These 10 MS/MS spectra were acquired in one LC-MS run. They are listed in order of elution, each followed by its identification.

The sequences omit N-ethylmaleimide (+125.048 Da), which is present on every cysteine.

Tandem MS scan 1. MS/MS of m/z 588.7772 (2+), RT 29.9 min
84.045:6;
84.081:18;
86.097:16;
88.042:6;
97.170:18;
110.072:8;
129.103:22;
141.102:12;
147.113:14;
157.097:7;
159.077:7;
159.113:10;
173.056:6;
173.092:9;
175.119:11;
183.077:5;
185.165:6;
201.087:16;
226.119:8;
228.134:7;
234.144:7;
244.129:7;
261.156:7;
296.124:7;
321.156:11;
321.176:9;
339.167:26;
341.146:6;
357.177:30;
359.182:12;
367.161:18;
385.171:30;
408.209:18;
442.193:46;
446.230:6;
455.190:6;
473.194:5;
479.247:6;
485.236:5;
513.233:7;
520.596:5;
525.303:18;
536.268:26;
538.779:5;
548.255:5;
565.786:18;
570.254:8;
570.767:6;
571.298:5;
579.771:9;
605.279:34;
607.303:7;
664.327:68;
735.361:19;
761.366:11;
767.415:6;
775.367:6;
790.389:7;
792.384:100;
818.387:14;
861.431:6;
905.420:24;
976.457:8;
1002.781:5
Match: (-17.03)-QSSVGAGAGASSSK, very high, 99%
Theoretical neutral mass: 1175.5418 Da
Bonds covered: 11 of 13
Peak annotations:
- a1, 84.045
- imm K-NH3, 84.081
- y1-H2O, 129.103
- y1, 147.113
- int. VG, 157.097
- int. AS, 159.077
- int. SVG-H2O, 226.119
- int. VGA, 228.134
- y2, 234.144
- int. SVG, 244.129
- y3, 321.176
- a4, 357.177
- y9-H2O(2+), 359.182
- b4-H2O, 367.161
- b4, 385.171
- y4, 408.209
- b5, 442.193
- y11(2+), 446.230
- y5, 479.247
- a6, 485.236
- b6, 513.233
- y6, 536.268
- b7, 570.254
- parent-H2O(2+), 579.771
- y7, 607.303
- y8, 664.327
- y9, 735.361
- y10, 792.384

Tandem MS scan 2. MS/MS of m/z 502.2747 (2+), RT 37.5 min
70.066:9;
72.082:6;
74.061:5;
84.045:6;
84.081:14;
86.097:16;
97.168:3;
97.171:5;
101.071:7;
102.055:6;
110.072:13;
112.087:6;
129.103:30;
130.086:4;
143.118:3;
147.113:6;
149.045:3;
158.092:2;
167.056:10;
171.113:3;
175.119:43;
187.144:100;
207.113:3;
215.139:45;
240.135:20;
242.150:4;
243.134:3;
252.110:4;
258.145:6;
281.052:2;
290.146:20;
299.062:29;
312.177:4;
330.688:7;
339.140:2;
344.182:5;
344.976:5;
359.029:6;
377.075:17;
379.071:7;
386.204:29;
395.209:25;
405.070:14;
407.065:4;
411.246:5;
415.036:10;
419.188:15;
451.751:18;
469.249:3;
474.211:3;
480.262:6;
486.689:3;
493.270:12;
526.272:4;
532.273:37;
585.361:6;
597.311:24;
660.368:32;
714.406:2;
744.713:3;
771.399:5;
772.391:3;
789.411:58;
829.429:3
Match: TLEKIEDR, very high, 99%
Theoretical neutral mass: 1002.5346 Da
Bonds covered: 7 of 7
Protein: Dynein heavy chain, cytoplasmic (Dhc64C, P37276)
Taxon: Drosophila melanogaster
Peak annotations:
- a1, 74.061
- imm E-H2O, 84.045
- imm K-NH3, 84.081
- imm L/I, 86.097
- imm E, 102.055
- imm R-NH3, 112.087
- y1-NH3, 158.092
- y1, 175.119
- a2, 187.144
- b2, 215.139
- int. EK-H2O, 240.135
- int. LE, 243.134
- int. EK, 258.145
- y2, 290.146
- y5(2+), 330.688
- b3, 344.182
- y6-H2O(2+), 386.204
- y6(2+), 395.209
- y3, 419.188
- y7(2+), 451.751
- parent-H2O(2+), 493.270
- y4, 532.273
- b5, 585.361
- y5, 660.368
- b6, 714.406
- y6-H2O, 771.399
- y6-NH3, 772.391
- y6, 789.411
- b7, 829.429

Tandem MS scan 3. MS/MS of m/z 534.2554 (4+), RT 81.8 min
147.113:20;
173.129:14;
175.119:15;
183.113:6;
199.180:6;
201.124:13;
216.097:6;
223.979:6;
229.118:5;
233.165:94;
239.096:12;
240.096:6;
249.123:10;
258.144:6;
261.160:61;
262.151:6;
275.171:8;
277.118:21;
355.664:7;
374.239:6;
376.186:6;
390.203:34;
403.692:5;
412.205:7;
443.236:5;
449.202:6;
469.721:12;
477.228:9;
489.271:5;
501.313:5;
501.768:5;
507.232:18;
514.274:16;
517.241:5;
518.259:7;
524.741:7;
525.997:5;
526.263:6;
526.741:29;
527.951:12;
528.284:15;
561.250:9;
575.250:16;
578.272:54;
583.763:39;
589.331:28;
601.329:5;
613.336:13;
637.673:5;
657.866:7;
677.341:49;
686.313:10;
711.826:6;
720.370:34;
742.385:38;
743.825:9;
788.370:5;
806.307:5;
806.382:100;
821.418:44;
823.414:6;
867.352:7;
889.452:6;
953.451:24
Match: KGGAGHSDLDNNFTMSQVQK, very high, 99%
Theoretical neutral mass: 2132.9909 Da
Bonds covered: 11 of 19
Protein: ATP-binding cassette sub-family F member 1 (Dmel\CG1703, Q9VYW4)
Taxon: Drosophila melanogaster
Peak annotations:
- y1, 147.113
- y2-NH3, 258.144
- y2, 275.171
- b8(2+), 355.664
- y3, 374.239
- b9-NH3(2+), 403.692
- b9(2+), 412.205
- b10(2+), 469.721
- b11(2+), 526.741
- b12-NH3(2+), 575.250
- b7-NH3, 578.272
- b12(2+), 583.763
- y5, 589.331
- y6, 720.370
- b9-NH3, 806.382
- y7, 821.418
- b9, 823.414

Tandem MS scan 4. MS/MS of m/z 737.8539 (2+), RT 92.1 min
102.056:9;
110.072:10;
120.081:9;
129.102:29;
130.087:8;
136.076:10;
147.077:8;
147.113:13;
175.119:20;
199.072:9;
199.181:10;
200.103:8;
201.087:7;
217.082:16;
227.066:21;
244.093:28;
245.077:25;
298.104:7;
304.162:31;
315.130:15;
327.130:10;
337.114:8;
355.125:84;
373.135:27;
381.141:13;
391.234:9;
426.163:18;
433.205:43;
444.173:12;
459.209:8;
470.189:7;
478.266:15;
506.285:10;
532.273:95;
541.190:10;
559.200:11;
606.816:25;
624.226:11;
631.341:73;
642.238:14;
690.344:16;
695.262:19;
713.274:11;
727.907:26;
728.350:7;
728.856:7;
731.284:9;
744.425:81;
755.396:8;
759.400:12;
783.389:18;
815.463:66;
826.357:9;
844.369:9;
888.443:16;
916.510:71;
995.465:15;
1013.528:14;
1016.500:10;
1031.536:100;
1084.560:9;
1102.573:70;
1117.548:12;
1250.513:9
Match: EDQADTALVVEER, very high, 99%
Theoretical neutral mass: 1473.6947 Da
Bonds covered: 11 of 12
Protein: E3 ubiquitin-protein ligase hyd (hyd, P51592)
Taxon: Drosophila melanogaster
Peak annotations:
- a1, 102.056
- y1, 175.119
- int. QA, 200.103
- a2, 217.082
- b2-H2O, 227.066
- int. DQ, 244.093
- b2, 245.077
- y2, 304.162
- int. DQA, 315.130
- b3-H2O, 355.125
- b3, 373.135
- b4-H2O, 426.163
- y3, 433.205
- b4, 444.173
- y4, 532.273
- b5-H2O, 541.190
- b5, 559.200
- y11-H2O(2+), 606.816
- y5, 631.341
- b6-H2O, 642.238
- b7-H2O, 713.274
- parent-H2O(2+), 728.856
- b7, 731.284
- y6, 744.425
- y7, 815.463
- b8-H2O, 826.357
- b8, 844.369
- y8, 916.510
- y9-H2O, 1013.528
- y9, 1031.536
- y10-H2O, 1084.560
- y10, 1102.573

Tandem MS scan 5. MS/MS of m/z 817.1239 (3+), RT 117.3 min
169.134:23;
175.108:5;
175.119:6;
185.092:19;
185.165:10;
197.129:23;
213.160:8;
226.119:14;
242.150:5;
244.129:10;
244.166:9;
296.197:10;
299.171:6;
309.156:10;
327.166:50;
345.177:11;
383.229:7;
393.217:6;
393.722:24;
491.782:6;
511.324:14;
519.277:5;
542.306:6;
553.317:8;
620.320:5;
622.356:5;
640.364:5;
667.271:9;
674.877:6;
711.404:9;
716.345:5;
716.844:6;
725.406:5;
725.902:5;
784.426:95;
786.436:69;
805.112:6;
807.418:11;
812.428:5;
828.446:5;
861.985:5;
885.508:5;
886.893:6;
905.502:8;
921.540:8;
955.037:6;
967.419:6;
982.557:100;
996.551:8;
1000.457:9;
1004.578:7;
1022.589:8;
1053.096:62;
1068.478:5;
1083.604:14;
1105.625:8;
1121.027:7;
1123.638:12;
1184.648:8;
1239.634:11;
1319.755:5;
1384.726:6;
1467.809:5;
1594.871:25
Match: AATTPVVSKPIAETTPVPAVSSTPK, very high, 99%
Theoretical neutral mass: 2448.3476 Da
Bonds covered: 15 of 24
Protein: SD03094p (mop, Q960G3)
Taxon: Drosophila melanogaster
Peak annotations:
- int. PV-CO, 169.134
- int. PV, 197.129
- b3-H2O, 226.119
- b3, 244.129
- y2, 244.166
- int. PVV, 296.197
- b4-H2O, 327.166
- b4, 345.177
- int. PVVS, 383.229
- y8(2+), 393.722
- y10(2+), 491.782
- int. PVVSK, 511.324
- y5, 519.277
- y11(2+), 542.306
- b7-H2O, 622.356
- b7, 640.364
- b14-H2O(2+), 674.877
- b15-H2O(2+), 725.406
- b15-H2O(2+) isotope, 725.902
- y8, 786.436
- y17(2+), 861.985
- y9, 885.508
- y18(2+), 905.502
- y19(2+), 955.037
- y10, 982.557
- y20(2+), 1004.578
- y11, 1083.604
- y12, 1184.648
- y14, 1384.726
- b15, 1467.809
- y16, 1594.871

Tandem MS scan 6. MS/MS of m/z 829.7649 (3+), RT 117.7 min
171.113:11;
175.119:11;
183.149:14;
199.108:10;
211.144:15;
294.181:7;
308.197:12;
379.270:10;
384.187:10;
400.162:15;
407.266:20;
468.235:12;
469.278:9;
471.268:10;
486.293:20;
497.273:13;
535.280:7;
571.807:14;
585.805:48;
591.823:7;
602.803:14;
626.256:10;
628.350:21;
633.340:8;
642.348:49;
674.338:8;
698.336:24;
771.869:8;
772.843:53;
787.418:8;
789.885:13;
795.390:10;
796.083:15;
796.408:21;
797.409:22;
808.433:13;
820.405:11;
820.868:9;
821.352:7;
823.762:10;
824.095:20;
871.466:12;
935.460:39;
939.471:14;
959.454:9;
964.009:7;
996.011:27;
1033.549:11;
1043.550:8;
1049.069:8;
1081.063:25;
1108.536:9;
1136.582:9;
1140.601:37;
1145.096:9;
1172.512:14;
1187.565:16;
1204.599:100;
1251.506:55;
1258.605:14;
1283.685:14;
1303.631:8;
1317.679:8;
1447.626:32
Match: TPQGILTQGHHLPATPTLTNM(+15.99)SR, very high, 99%
Theoretical neutral mass: 2486.2700 Da
Bonds covered: 12 of 22
Peak annotations:
- a2, 171.113
- y1, 175.119
- int. LP-CO, 183.149
- b2, 199.108
- int. LP, 211.144
- b4, 384.187
- y8(2+), 468.235
- a5, 469.278
- b5, 497.273
- b11(2+), 585.805
- y11(2+), 602.803
- b12-H2O(2+), 633.340
- b12(2+), 642.348
- y22(3+), 796.083
- y14(2+), 796.408
- parent-CH4SO(3+), 808.433
- y7-H2O, 820.405
- parent-H2O(3+), 823.762
- parent-NH3(3+), 824.095
- y8-CH4SO, 871.466
- y8, 935.460
- y17(2+), 939.471
- y18-CH4SO(2+), 964.009
- y18(2+), 996.011
- b10, 1033.549
- y19-H2O(2+), 1043.550
- y20-CH4SO(2+), 1049.069
- y20(2+), 1081.063
- y21-NH3(2+), 1136.582
- y11-CH4SO, 1140.601
- y21(2+), 1145.096
- y11-NH3, 1187.565
- y11, 1204.599
- b12, 1283.685
- y12, 1317.679

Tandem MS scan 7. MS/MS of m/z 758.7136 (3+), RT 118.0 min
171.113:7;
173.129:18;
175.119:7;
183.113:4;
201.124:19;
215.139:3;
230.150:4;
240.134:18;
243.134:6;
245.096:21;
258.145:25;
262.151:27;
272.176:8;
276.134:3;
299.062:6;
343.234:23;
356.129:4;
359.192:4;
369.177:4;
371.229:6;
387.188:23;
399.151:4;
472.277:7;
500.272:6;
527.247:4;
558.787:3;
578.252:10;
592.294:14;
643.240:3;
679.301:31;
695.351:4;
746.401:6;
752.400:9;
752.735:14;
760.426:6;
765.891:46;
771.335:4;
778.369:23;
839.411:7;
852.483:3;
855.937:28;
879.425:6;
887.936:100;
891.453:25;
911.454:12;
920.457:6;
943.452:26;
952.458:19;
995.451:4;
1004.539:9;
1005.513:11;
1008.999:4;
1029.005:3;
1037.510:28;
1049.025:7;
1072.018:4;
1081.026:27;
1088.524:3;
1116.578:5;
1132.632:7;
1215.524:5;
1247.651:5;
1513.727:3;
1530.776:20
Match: ISGIEPM(+15.99)PGEDKILVTSNDSR, very high, 99%
Theoretical neutral mass: 2273.1209 Da
Bonds covered: 16 of 20
Peak annotations:
- int. GI, 171.113
- a2, 173.129
- y1, 175.119
- b2-H2O, 183.113
- b2, 201.124
- int. IE-CO, 215.139
- a3, 230.150
- b3-H2O, 240.134
- int. IE, 243.134
- int. PM(+15.99), 245.096
- b3, 258.145
- y2, 262.151
- a4, 343.234
- b4, 371.229
- int. SGIE, 387.188
- int. PGED, 399.151
- a5, 472.277
- b5, 500.272
- int. PGEDK, 527.247
- y5, 578.252
- int. PM(+15.99)PGED, 643.240
- y6, 679.301
- y14(2+), 765.891
- y7, 778.369
- y15(2+), 839.411
- y16-CH4SO(2+), 855.937
- y16-NH3(2+), 879.425
- y16(2+), 887.936
- y8, 891.453
- y17-CH4SO(2+), 920.457
- y17-H2O(2+), 943.452
- y17(2+), 952.458
- y9, 1004.539
- y19-CH4SO(2+), 1005.513
- y18(2+), 1008.999
- y19-NH3(2+), 1029.005
- y19(2+), 1037.510
- y20-CH4SO(2+), 1049.025
- y20-H2O(2+), 1072.018
- y20(2+), 1081.026
- y10, 1132.632
- y11, 1247.651
- y14, 1530.776

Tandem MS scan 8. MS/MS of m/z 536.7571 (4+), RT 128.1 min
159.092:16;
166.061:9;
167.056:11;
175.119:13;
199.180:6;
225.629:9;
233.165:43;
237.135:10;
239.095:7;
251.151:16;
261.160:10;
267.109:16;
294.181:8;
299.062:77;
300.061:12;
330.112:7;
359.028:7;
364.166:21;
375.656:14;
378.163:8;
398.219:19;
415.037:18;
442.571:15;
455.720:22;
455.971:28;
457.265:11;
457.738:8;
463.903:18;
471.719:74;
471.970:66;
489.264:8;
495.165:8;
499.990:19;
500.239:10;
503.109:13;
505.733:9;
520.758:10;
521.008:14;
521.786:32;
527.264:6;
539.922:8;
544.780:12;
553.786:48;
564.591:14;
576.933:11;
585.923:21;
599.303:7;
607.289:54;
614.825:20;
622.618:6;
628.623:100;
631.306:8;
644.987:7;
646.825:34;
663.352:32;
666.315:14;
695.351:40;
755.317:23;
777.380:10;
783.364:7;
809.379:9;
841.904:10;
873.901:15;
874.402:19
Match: FLHECPWERLEEM(+15.99)RK, very high, 99%
Theoretical neutral mass: 2142.9979 Da
Bonds covered: 10 of 14
Protein: Pyruvate carboxylase (Pcb, Q0E9E2)
Taxon: Drosophila melanogaster
Peak annotations:
- imm W, 159.092
- y3(2+), 225.629
- a2, 233.165
- b2, 261.160
- b5(2+), 378.163
- b3, 398.219
- y7-CH4SO(2+), 457.265
- y10(3+), 463.903
- y13(4+), 471.719
- y13(4+) isotope, 471.970
- y7(2+), 489.264
- int. HEC, 495.165
- y14(4+), 499.990
- y14(4+) isotope, 500.239
- parent-CH4SO(4+), 520.758
- parent-CH4SO(4+) isotope, 521.008
- y8-CH4SO(2+), 521.786
- b4, 527.264
- y11(3+), 539.922
- y8-H2O(2+), 544.780
- y8(2+), 553.786
- y9-CH4SO(2+), 614.825
- y13(3+), 628.623
- y9(2+), 646.825
- y10-CH4SO(2+), 663.352
- y14(3+), 666.315
- y10(2+), 695.351
- b5, 755.317
- y11-CH4SO(2+), 777.380
- b11(2+), 783.364
- y11(2+), 809.379
- y12-CH4SO(2+), 841.904
- y12(2+), 873.901
- y12(2+) isotope, 874.402

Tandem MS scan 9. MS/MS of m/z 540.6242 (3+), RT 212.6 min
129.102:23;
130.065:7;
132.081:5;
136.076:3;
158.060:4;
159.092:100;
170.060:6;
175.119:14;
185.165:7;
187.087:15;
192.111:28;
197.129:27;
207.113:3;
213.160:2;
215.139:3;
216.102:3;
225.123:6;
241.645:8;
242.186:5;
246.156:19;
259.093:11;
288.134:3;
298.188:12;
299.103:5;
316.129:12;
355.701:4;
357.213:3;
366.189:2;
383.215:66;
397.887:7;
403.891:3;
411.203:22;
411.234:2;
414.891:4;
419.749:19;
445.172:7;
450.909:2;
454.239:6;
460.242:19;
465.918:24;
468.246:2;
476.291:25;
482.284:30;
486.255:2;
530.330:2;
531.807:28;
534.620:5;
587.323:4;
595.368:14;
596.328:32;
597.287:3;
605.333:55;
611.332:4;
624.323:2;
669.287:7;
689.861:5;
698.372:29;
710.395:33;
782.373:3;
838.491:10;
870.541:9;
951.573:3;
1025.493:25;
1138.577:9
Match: (-17.03)-QLWEELKDLVHAR, very high, 99%
Theoretical neutral mass: 1618.8467 Da
Bonds covered: 10 of 12
Protein: Karst, isoform E (kst, A8JNJ6)
Taxon: Drosophila melanogaster
Peak annotations:
- imm W, 159.092
- y1, 175.119
- int. LV-CO, 185.165
- y3(2+), 192.111
- a2, 197.129
- b2-H2O, 207.113
- int. LV, 213.160
- b2, 225.123
- y4(2+), 241.645
- int. LK, 242.186
- y2, 246.156
- int. EE, 259.093
- int. WE-CO, 288.134
- y5(2+), 298.188
- int. WE, 316.129
- y6(2+), 355.701
- int. LKD, 357.213
- y3-NH3, 366.189
- y3, 383.215
- y10(3+), 403.891
- b3, 411.203
- y7-NH3(2+), 411.234
- y7(2+), 419.749
- int. WEE, 445.172
- y11(3+), 465.918
- y8(2+), 476.291
- y4, 482.284
- int. ELKD, 486.255
- y9-H2O(2+), 531.807
- parent-H2O(3+), 534.620
- y5, 595.368
- y10-H2O(2+), 596.328
- y10(2+), 605.333
- b5, 669.287
- y11-NH3(2+), 689.861
- y11(2+), 698.372
- y6, 710.395
- b6, 782.373
- y7, 838.491
- y8, 951.573
- b8, 1025.493
- b9, 1138.577

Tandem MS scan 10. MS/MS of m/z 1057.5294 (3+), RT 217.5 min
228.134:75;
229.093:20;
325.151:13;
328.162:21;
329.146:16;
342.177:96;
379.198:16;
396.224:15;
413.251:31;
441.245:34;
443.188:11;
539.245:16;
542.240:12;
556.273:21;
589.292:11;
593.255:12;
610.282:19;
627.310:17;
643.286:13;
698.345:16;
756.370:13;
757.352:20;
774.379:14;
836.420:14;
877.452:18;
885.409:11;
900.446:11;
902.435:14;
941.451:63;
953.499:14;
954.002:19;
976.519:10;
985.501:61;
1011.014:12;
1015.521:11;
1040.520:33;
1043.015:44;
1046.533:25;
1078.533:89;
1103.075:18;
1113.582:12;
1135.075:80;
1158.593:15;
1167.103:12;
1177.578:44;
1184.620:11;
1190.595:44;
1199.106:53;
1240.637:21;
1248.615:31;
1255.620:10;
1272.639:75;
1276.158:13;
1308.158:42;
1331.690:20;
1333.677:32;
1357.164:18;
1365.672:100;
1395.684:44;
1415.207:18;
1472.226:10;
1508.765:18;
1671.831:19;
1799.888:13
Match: LNNVDAFQLADGLQYIFAHVGQLTGM(+15.99)YR, very high, 99%
Theoretical neutral mass: 3169.5655 Da
Bonds covered: 21 of 27
Protein: Pre-mRNA-processing-splicing factor 8 (Prp8, A1Z8U0)
Taxon: Drosophila melanogaster
Peak annotations:
- b2, 228.134
- int. NN, 229.093
- b3-NH3, 325.151
- int. NNV, 328.162
- int. NVD, 329.146
- b3, 342.177
- a4, 413.251
- b4, 441.245
- int. NNVD, 443.188
- b5-NH3, 539.245
- y4, 542.240
- b5, 556.273
- y10(2+), 589.292
- b6-NH3, 610.282
- b6, 627.310
- y5, 643.286
- y12(2+), 698.345
- y6, 756.370
- b7-NH3, 757.352
- b7, 774.379
- y14(2+), 836.420
- y8-CH4SO, 877.452
- b8-NH3, 885.409
- y15(2+), 900.446
- b8, 902.435
- y8, 941.451
- y17-CH4SO(2+), 953.499
- y17-CH4SO(2+) isotope, 954.002
- y9-CH4SO, 976.519
- y17(2+), 985.501
- y18-CH4SO(2+), 1011.014
- b9, 1015.521
- y9, 1040.520
- y18(2+), 1043.015
- y19-CH4SO(2+), 1046.533
- y19(2+), 1078.533
- y20-CH4SO(2+), 1103.075
- y10-CH4SO, 1113.582
- y20(2+), 1135.075
- y21-CH4SO(2+), 1167.103
- y10, 1177.578
- y11-CH4SO, 1184.620
- y21-NH3(2+), 1190.595
- y21(2+), 1199.106
- y22-CH4SO(2+), 1240.637
- y11, 1248.615
- y22(2+), 1272.639
- y23-CH4SO(2+), 1276.158
- y23(2+), 1308.158
- y12-CH4SO, 1331.690
- y24-CH4SO(2+), 1333.677
- y24-NH3(2+), 1357.164
- y24(2+), 1365.672
- y12, 1395.684
- y25(2+), 1415.207
- y26(2+), 1472.226
- y13, 1508.765
- y14, 1671.831
- y15, 1799.888

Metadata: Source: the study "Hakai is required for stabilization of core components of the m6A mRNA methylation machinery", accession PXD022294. Source organism: Drosophila melanogaster. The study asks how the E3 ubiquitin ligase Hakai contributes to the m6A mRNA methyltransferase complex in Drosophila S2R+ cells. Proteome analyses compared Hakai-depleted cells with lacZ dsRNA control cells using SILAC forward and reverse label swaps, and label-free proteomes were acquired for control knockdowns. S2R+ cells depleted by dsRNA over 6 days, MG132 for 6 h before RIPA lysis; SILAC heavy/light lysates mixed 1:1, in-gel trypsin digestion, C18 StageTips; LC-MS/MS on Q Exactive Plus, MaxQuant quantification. Experimental condition: strain: S2R+; material: cells; genotype: control knockdown (lacZ dsRNA). The protease used was trypsin. Measured on Q Exactive Plus (HCD).